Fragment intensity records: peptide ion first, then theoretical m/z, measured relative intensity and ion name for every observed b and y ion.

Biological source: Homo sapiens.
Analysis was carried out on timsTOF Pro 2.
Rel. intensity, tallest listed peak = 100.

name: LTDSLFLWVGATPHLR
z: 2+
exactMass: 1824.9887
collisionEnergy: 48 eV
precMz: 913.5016
mz: [330.166, 417.198, 425.262, 522.315, 530.282, 623.362, 677.350, 694.399, 751.421, 790.435, 850.489, 976.514, 1036.569, 1075.582, 1149.653, 1296.721, 1409.805, 1651.884]
rel: [24, 30, 32, 49, 38, 33, 66, 53, 100, 44, 40, 7, 83, 33, 76, 25, 29, 38]
annotation: ["b3", "b4", "y3", "y4", "b5", "y5", "b6", "y6", "y7", "b7", "y8", "b8", "y9", "b9", "y10", "y11", "y12", "b15"]

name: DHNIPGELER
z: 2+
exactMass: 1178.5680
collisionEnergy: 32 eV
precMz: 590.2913
mz: [253.093, 367.136, 417.246, 480.220, 700.362, 813.446, 876.421, 927.489]
rel: [33, 9, 38, 32, 100, 4, 17, 35]
annotation: ["b2", "b3", "y3", "b4", "y6", "y7", "b8", "y8"]

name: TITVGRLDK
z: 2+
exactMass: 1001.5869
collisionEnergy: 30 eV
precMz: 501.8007
mz: [316.187, 588.346, 628.378, 687.415, 788.462, 856.489, 901.547]
rel: [41, 53, 47, 26, 100, 34, 26]
annotation: ["b3", "y5", "b6", "y6", "y7", "b8", "y8"]

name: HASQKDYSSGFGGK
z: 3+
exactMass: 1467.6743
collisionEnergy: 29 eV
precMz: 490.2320
mz: [204.134, 212.601, 261.156, 276.648, 296.135, 334.162, 401.690, 408.224, 415.693, 424.194, 459.204, 465.246, 531.236, 552.278, 552.289, 587.280, 604.770, 630.796, 633.281, 639.310, 661.792, 666.315, 667.316, 802.373, 830.379, 917.400, 917.411, 1045.495, 1061.465]
rel: [38, 6, 67, 80, 63, 43, 74, 6, 58, 21, 46, 25, 52, 33, 61, 46, 48, 56, 48, 94, 35, 55, 53, 100, 52, 66, 51, 35, 18]
annotation: ["y2", "b4++", "y3", "b5++", "b3", "b6++", "y8++", "y4", "b7++", "b4", "y9++", "y5", "b10++", "y6", "b5", "y11++", "b11++", "y12++", "b12++", "y7", "b13++", "y13++", "b6", "y8", "b7", "y9", "b8", "y10", "b10"]